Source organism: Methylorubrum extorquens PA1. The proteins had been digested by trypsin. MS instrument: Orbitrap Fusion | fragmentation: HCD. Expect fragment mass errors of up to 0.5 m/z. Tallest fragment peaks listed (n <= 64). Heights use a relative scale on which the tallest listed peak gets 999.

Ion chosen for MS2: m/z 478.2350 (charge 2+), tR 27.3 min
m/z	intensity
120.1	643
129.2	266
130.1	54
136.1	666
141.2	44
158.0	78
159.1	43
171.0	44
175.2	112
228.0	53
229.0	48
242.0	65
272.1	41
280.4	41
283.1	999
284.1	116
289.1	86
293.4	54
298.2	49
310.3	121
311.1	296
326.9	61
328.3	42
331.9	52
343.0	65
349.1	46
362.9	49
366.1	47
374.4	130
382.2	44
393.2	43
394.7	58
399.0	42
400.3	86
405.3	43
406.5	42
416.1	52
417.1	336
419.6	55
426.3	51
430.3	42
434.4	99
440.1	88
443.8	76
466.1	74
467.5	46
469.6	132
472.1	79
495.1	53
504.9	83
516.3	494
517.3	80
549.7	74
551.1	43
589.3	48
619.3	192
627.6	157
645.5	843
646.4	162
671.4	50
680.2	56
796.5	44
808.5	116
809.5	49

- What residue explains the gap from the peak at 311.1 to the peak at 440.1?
  Measured gap 129.0 versus residue mass 129.0: a match to glutamate (E).

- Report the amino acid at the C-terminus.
  Arginine (R).

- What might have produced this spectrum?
  FYEVQGGR
Chance of being right: 99%

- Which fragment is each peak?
  283.1 a2
645.5 y6
136.1 imm Y
516.3 y5
417.1 y4
311.1 b2
646.4 y6 13C
808.5 y7
175.2 y1
440.1 b3
400.3 y4-NH3
289.1 y3
517.3 y5 13C
158.0 y1-NH3
809.5 y7 13C
272.1 y3-NH3